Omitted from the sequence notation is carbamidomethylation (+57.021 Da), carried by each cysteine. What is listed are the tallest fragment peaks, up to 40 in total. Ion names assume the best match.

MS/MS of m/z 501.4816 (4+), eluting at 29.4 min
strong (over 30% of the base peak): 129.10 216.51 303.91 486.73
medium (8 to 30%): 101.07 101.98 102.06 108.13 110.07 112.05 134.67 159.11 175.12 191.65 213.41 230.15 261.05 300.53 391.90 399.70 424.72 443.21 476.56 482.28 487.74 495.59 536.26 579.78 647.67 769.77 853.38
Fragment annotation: 175.12: y(1), 482.28: y(4), 399.70: y(7) 2+, 443.21: y(8) 2+, 486.73: y(9) 2+, 536.26: y(10) 2+, 579.78: y(11) 2+, 230.15: b(2), 102.06: imm E, 110.07: imm H
Putative IDs:
* TKNEEENSVSSNSDHGLR [0.90]
Explained intensity: 37%; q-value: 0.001; Organism: Mus musculus; Observed mass: 2001.897 Da; Order not shown by the fragments: T1-K2, N3-N7, N12-D14, H15-L17

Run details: The biological material was derived from Mus musculus. Sample details: genotype: wild type; health: healthy. Digestion enzyme: trypsin. Fragmentation by HCD; spectra measured on Q Exactive HF-X.